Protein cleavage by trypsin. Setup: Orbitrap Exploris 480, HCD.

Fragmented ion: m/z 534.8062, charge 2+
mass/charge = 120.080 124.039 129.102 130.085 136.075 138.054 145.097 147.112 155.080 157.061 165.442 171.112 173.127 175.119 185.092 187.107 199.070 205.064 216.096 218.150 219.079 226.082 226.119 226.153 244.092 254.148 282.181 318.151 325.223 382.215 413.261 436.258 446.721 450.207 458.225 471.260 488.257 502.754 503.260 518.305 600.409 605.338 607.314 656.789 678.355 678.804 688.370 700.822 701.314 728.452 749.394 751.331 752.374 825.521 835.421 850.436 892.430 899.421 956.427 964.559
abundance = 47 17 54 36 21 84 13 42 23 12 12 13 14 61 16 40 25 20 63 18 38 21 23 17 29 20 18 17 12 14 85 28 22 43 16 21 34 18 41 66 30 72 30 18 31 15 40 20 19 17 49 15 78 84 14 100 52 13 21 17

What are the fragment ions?
- y1, 147.11
- y2, 218.15
- y6, 600.41
- y7, 728.45
- y8, 825.52
- y8^2+, 413.26
- b2, 244.09
- y1-H2O, 129.10
- y1-NH3, 130.09
- b2-H2O, 226.08
- a2, 216.10

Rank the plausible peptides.
NEPQGVLLAK
Confidence: near certain

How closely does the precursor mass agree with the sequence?
Using the theoretical m/z of 534.8060, one obtains an error of +0.3 ppm.

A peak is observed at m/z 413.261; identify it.
Ion: y8^2+. m/z: 413.261. Corresponds to the last 8 residues (PQGVLLAK), charge 2+.

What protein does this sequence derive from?
MTOR-associated protein MEAK7 (eak-7, Q21342), residues 63 to 72.